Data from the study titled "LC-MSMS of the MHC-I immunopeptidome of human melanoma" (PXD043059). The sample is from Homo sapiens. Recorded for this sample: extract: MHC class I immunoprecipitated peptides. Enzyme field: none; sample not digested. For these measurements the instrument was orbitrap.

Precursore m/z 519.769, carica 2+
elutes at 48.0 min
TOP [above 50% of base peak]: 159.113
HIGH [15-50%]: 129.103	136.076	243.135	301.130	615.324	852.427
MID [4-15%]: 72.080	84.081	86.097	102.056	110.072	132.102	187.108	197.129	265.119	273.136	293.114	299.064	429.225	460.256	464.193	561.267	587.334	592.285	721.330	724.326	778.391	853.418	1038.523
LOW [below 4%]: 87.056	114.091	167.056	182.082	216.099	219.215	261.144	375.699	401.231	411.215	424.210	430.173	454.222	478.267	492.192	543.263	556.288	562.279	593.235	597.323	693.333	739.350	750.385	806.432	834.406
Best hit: SVKYHYEL (prob. 0.99)
Formula: C49H71N11O14
Calculated monoisotopic mass: 1037.5182 Da
Intensity explained: 81%
Backbone bonds with an ion: 6 of 7
Protein's organism: Homo sapiens
Precursor neutral mass: 1037.523 Da
Residues the ladder does not order: S1-V2
Explained peaks: 72.080 [Imm-V]; 84.081 [Imm-K-NH3]; 86.097 [Imm-L/I]; 102.056 [Imm-E]; 110.072 [Imm-H]; 114.091 [y1-H2O+]; 132.102 [y1+]; 136.076 [Imm-Y]; 159.113 [a2+]; 187.108 [b2+]; 243.135 [y2-H2O+]; 261.144 [y2+]; 265.119 [YE-CO internal]; 273.136 [YH-CO internal]; 293.114 [YE internal]; 301.130 [YH internal]; 424.210 [y3+]; 429.225 [KYH internal]; 430.173 [HYE internal]; 454.222 [b7++]; 460.256 [b4-H2O+]; 464.193 [YHY internal]; 478.267 [b4+]; 543.263 [y4-H2O+]; 561.267 [y4+]; 587.334 [a5+]; 592.285 [KYHY internal]; 593.235 [YHYE internal]; 597.323 [b5-H2O+]; 615.324 [b5+]; 724.326 [y5+]; 778.391 [b6+]; 834.406 [y6-H2O+]; 852.427 [y6+]; 1038.523 [prec+]